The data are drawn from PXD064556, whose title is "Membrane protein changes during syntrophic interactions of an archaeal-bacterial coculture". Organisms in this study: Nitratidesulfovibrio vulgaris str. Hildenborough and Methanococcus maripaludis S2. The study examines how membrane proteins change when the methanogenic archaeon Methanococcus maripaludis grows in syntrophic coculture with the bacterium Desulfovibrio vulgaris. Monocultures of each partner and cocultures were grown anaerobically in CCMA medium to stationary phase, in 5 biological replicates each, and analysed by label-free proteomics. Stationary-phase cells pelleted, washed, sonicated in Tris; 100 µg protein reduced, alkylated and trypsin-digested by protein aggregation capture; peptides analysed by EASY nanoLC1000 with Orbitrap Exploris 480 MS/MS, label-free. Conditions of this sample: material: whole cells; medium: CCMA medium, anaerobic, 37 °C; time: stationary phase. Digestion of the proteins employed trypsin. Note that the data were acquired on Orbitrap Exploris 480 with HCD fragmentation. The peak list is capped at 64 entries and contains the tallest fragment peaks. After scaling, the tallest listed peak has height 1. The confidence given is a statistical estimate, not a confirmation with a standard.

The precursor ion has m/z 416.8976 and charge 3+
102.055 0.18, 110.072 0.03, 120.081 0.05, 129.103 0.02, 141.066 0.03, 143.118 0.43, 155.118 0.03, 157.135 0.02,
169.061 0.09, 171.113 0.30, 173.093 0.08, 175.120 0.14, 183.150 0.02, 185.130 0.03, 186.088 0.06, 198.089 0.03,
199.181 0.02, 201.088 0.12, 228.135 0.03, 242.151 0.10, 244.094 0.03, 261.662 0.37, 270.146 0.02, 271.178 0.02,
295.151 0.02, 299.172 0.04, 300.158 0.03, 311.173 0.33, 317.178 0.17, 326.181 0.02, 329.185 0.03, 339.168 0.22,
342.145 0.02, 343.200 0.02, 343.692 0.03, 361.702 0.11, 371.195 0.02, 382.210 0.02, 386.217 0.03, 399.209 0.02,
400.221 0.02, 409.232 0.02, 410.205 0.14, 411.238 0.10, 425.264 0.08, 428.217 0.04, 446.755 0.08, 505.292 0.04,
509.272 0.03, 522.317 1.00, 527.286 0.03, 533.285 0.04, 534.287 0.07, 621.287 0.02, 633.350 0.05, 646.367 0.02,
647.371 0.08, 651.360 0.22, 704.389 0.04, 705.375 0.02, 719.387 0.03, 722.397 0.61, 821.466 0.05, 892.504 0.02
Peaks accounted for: y4 at 522.317, y6 at 722.397, int. GL-CO at 143.118, y4++ at 261.662, int. GL at 171.113, y5 at 651.360, b4-H2O at 339.168, a1 at 102.055, y5-H2O++ at 317.178, y1 at 175.120, b5-H2O at 410.205, int. AE at 201.088, y6++ at 361.702, int. GLA at 242.151, y7++ at 411.238, b2-H2O at 169.061, y8++ at 446.755, int. AE-CO at 173.093, y3 at 425.264, y7 at 821.466, y5-H2O at 633.350, b5 at 428.217, y4-NH3 at 505.292, int. GGLA at 299.172, y6-H2O at 704.389, int. LA at 185.130, int. GGL at 228.135, imm(H) at 110.072, b6 at 527.286, b3 at 244.094, int. VAE at 300.158, b6-H2O at 509.272, a5 at 400.221, int. LA-CO at 157.135, y6-NH3 at 705.375, y8 at 892.504, y2-NH3 at 295.151, y5++ at 326.181, int. AVAE at 371.195
Best hit: EGGLAVAEPLHR (prob. 99%)
Calculated monoisotopic mass: 1247.6622 Da
Precursor mass error: +7.0 ppm
Explained intensity: 83%
Bond coverage: 8 of 11
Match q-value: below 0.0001
Residues the ladder does not order: E1-G3, L10-H11